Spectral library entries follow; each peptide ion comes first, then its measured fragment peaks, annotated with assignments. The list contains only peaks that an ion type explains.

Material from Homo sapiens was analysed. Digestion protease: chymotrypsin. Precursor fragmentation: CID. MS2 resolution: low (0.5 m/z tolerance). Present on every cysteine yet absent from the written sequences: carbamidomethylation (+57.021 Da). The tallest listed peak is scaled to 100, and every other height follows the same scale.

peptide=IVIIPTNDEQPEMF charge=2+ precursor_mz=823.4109
297.14 5 y2
326.24 17 b3
411.38 7 a4
439.38 26 b4
440.27 4 b4 M+1
523.26 55 y4
524.22 8 y4 M+1
651.33 4 y5
751.44 6 b7
895.35 5 y7
995.55 6 b9
1106.58 3 b10-NH3
1123.61 100 b10
1124.59 30 b10 M+1
1207.47 82 y10
1208.50 28 y10 M+1
1320.57 12 y11
1321.53 5 y11 M+1
1349.68 16 b12
1350.66 6 b12 M+1
Conf.: very strong, 99%

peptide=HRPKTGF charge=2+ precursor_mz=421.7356
166.17 14 y1
277.20 38 b2-NH3
294.26 86 b2
324.23 19 y3
519.36 46 b4
520.39 11 b4 M+1
531.33 14 y5-H2O
549.30 100 y5
550.34 24 y5 M+1
Conf.: very strong, 99%

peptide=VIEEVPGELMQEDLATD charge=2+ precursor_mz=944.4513
471.27 14 b4
472.19 4 b4 M+1
542.31 10 a5
552.29 4 b5-H2O
570.28 57 b5
571.23 20 b5 M+1
791.48 12 y7
792.36 6 y7 M+1
853.42 19 b8
854.49 10 b8 M+1
904.44 4 y8-H2O
922.45 15 y8
923.47 8 y8 M+1
935.62 8 p-H2O(2+)
966.50 10 b9
967.54 6 b9 M+1
1035.48 13 y9
1036.44 11 y9 M+1
1097.57 10 b10
1098.51 7 b10 M+1
1225.57 5 b11
1300.52 13 y12-H2O
1301.54 15 y12-NH3
1318.61 100 y12
1319.58 91 y12 M+1
1354.62 4 b12
1417.66 4 y13
1582.72 5 b14
1653.74 5 b15
Conf.: very strong, 99%

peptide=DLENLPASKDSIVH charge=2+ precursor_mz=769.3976
255.16 4 y2
455.28 9 y4
472.26 10 b4
477.49 6 y9(2+)
542.29 12 b10(2+)
557.32 5 a5
568.31 8 b5-NH3
570.32 5 y5
585.31 29 b5
586.29 10 b5 M+1
655.59 13 y12(2+)
698.33 4 y6
712.24 27 y13(2+)
760.73 27 p-H2O(2+)
785.42 4 y7
856.45 4 y8
935.49 4 y9-H2O
953.57 100 y9
954.54 60 y9 M+1
1083.58 11 b10
1084.54 5 b10 M+1
1283.66 8 b12
1284.67 7 b12 M+1
1382.75 19 b13
1383.73 17 b13 M+1
Conf.: very strong, 99%

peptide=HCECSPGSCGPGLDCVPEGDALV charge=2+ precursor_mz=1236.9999
656.23 6 b5-H2O
674.19 14 b5
675.31 3 b5 M+1
682.27 3 y7-H2O
700.34 57 y7
701.36 22 y7 M+1
799.40 6 y8
897.29 3 b8-H2O
915.30 8 b8
959.50 6 y9
1074.43 9 y10
1075.33 26 b9
1076.34 12 b9 M+1
1113.11 15 b21-H2O(2+)
1122.26 43 b21(2+)
1132.40 11 b10
1178.80 100 b22(2+)
1187.57 4 y11
1286.42 4 b12
1341.64 11 y13
1342.67 6 y13 M+1
1398.73 19 y14
1399.60 32 b13
1400.59 16 b13 M+1
1514.52 9 b14
1515.55 6 b14 M+1
1558.61 5 y15
1559.72 3 y15 M+1
1674.59 6 b15
1755.61 6 b16-H2O
1773.64 67 b16
1774.67 81 b16 M+1
1799.76 13 y18
1800.73 18 y18 M+1
Conf.: very strong, 99%